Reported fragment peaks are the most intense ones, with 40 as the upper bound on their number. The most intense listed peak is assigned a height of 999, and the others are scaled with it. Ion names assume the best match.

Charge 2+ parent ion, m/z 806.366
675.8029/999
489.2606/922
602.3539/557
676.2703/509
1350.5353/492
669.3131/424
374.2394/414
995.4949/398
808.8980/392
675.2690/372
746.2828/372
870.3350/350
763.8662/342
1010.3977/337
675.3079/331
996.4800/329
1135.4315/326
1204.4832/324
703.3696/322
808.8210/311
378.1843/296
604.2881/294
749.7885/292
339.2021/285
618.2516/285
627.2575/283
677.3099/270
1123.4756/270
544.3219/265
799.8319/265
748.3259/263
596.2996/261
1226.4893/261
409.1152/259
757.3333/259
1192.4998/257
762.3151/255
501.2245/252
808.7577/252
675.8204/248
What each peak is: 374.2394 y3; 489.2606 y4; 602.3539 y5; 995.4949 y8; 675.3079 y11^2; 746.2828 b6; 1010.3977 b8; 1123.4756 b9; 748.3259 y12-17^2
Peptide candidates: {"VYC[Carbamidomethyl]GHEYTIN[Deamidated]NLK": "45%", "anything else": "55%"}
Neutral mass: 1610.717 Da

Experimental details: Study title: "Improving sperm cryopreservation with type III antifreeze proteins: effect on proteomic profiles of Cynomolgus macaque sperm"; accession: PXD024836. Conditions of this sample: organism: Macaca fascicularis; material: sperm. The digest was prepared with trypsin. Measured on timsTOF Pro.